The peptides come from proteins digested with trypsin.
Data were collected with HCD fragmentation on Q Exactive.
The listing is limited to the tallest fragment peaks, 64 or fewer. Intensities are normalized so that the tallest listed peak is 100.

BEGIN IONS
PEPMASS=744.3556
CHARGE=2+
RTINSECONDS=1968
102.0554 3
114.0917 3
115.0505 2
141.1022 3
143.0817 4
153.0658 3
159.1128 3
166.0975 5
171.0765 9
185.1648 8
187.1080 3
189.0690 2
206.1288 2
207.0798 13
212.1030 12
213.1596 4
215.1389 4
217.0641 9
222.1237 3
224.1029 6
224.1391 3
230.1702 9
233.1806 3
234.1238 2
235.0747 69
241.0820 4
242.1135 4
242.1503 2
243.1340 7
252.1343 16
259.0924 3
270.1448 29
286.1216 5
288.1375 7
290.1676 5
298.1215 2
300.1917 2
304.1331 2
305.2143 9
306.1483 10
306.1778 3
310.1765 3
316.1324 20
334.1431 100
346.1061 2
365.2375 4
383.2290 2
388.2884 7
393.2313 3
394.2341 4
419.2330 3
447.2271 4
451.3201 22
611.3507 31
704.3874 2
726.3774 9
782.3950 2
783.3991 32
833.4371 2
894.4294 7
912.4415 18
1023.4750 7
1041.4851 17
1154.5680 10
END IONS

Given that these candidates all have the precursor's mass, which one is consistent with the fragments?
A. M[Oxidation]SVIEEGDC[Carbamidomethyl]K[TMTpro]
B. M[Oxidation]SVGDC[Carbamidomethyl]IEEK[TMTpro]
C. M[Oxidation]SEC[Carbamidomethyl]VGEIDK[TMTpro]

It's A: M[Oxidation]SVIEEGDC[Carbamidomethyl]K[TMTpro].

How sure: confident, 99%
Ion assignments: 334.1431 -> b3, 235.0747 -> b2, 783.3991 -> y4, 611.3507 -> y2, 270.1448 -> b3-CH4SO, 451.3201 -> y1, 316.1324 -> b3-H2O, 912.4415 -> y5, 1041.4851 -> y6, 207.0798 -> a2, 306.1483 -> a3, 1154.5680 -> y7, 217.0641 -> b2-H2O, 305.2143 -> tag ion, 726.3774 -> y3, 171.0765 -> b2-CH4SO, 185.1648 -> internal-VI-CO, 243.1340 -> internal-IE, 894.4294 -> y5-H2O, 1023.4750 -> y6-H2O, 447.2271 -> b4, 213.1596 -> internal-VI, 241.0820 -> internal-EE-H2O, 215.1389 -> internal-IE-CO, 259.0924 -> internal-EE, 187.1080 -> internal-SV, 159.1128 -> internal-SV-CO, 419.2330 -> a4, 102.0554 -> imm(E), 383.2290 -> b4-CH4SO, 300.1917 -> internal-SVI